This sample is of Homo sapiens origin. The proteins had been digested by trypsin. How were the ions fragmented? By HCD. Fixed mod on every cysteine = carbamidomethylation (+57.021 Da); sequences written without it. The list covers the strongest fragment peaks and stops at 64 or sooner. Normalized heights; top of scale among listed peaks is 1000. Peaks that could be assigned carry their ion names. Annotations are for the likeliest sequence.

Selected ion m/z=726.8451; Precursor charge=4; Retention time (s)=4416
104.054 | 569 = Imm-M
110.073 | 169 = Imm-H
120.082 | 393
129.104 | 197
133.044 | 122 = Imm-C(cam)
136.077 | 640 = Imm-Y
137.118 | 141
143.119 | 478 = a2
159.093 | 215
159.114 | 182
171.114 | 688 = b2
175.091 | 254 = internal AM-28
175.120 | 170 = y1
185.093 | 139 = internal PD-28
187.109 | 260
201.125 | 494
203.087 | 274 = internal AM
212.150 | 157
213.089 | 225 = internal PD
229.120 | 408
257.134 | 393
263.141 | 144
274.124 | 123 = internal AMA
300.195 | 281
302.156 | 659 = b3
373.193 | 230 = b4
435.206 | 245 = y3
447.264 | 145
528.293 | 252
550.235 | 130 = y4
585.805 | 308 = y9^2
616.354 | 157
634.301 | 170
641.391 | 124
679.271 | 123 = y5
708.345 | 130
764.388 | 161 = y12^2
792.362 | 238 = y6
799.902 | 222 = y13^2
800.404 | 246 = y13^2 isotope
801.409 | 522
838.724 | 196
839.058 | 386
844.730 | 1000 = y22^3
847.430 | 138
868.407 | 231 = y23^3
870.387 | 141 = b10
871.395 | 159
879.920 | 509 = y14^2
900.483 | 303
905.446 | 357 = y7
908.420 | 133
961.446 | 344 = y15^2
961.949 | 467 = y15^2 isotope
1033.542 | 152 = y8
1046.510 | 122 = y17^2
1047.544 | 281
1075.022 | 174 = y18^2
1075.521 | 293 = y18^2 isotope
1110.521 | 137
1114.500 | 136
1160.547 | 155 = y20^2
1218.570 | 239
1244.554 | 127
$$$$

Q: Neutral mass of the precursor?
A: That works out to 2903.351 Da: (m/z − 1.00728) × 4.

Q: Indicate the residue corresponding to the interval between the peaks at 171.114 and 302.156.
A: The step is 131.042; methionine (M) has residue mass 131.040 and matches it.

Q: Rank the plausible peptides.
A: VAMAPDGNGGLYCALEDHKILEDMER [99%]